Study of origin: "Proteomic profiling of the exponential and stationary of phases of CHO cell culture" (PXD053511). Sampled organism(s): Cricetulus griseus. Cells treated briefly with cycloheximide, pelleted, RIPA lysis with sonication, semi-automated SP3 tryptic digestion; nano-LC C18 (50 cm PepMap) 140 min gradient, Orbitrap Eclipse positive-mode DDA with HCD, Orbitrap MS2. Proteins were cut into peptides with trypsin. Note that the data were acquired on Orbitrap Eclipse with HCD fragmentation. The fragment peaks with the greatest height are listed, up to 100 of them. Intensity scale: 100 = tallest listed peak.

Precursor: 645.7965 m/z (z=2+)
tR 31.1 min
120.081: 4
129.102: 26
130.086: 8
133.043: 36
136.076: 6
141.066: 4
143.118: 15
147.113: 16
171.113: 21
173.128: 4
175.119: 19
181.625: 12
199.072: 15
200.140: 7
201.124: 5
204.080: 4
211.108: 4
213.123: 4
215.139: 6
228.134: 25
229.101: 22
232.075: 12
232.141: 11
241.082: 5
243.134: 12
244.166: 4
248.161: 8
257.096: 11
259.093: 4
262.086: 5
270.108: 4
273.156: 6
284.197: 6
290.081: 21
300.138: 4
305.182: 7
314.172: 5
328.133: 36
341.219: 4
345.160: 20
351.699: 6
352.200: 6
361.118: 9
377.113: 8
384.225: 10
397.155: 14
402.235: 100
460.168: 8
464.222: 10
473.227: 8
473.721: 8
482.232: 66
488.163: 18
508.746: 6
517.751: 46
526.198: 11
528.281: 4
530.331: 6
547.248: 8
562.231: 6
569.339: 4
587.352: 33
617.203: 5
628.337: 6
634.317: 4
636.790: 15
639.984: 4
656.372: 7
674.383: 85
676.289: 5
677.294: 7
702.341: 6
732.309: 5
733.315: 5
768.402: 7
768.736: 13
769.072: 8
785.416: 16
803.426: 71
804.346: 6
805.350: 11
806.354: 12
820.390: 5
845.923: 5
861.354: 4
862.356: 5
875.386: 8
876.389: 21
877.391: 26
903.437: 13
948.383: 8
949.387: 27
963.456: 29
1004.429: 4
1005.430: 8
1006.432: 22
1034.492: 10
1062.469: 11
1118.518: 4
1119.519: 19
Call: C(pyrocam)IAC(cam)ESGKPGTK
P(correct): 75%
Measured neutral mass: 1289.578 Da
Ions assigned: 147.113 is y1 | 248.161 is y2 | 305.182 is y3 | 402.235 is y4 | 530.331 is y5 | 587.352 is y6 | 674.383 is y7 | 803.426 is y8 | 963.456 is y9 | 482.232 is y9(2+) | 1034.492 is y10 | 517.751 is y10(2+) | 257.096 is b2 | 328.133 is b3 | 488.163 is b4 | 617.203 is b5 | 129.102 is y1-H2O | 130.086 is y1-NH3 | 384.225 is y4-H2O | 569.339 is y6-H2O | 656.372 is y7-H2O | 785.416 is y8-H2O | 473.227 is y9-H2O(2+) | 473.721 is y9-NH3(2+) | 508.746 is y10-H2O(2+) | 229.101 is a2 | 300.138 is a3 | 460.168 is a4 | 636.790 is p-H2O(2+) | 204.080 is int AC(cam)-CO | 232.075 is int AC(cam) | 262.086 is int C(cam)E-CO | 273.156 is int SGK | 290.081 is int C(cam)E | 345.160 is int IAC(cam) | 361.118 is int AC(cam)E | 377.113 is int C(cam)ES | 133.043 is imm. C(cam)